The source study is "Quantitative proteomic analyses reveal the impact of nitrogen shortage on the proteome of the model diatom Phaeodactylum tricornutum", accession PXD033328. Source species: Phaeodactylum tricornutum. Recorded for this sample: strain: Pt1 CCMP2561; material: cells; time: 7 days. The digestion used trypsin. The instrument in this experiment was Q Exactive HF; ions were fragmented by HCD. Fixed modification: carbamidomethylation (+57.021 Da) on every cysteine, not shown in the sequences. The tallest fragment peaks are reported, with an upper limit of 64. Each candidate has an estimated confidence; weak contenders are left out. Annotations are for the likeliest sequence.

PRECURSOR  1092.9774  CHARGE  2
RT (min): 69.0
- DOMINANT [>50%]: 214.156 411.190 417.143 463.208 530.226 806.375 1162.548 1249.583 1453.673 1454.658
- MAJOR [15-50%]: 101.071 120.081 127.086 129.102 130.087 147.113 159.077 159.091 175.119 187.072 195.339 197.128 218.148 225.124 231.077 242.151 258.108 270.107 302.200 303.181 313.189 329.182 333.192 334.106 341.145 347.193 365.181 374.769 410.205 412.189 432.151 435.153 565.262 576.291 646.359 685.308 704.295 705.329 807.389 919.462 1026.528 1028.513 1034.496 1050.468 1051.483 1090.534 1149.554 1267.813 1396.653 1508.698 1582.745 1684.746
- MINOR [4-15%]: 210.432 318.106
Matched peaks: 147.113: y1 +K, 218.148: y2 +A, 347.193: y3 +E, 646.359: y5 +WI, 1050.468: y9, 1149.554: y10 +V, 1508.698: y13 +TEE, 187.072: b2 +DA, 334.106: b3 +M(ox), 435.153: b4 +T, 129.102: y1-H2O, 130.087: y1-NH3, 329.182: y3-H2O, 270.107: b3-CH4SO, 417.143: b4-H2O, 530.226: b5-H2O, 159.077: a2, 159.091: imm W
Peptide matches:
1) DAM(ox)TLETEEVSSDDWIEAK (99%)
Modifications: oxidation on M3
Chemical formula: C91H141N21O39S
Calculated mass: 2183.9416 Da
Explained intensity: 28%
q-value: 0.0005
Protein's organism: Phaeodactylum tricornutum
Observed mass: 2183.940 Da
Stretches of unproven order: D1-A2, L5-E6, T7-E9, S11-D14, W15-I16
Looks chimeric with: QLADATEGFSGADITEICQR, 2+, precursor 1091.51. Ions: 175.119: y1, 242.151: b2, 303.181: y2, 313.189: b3, 463.208: y3, 576.291: y4, 919.462: y7, 1034.496: y8, 1162.548: y10, 1249.583: y11, 1396.653: y12, 1453.673: y13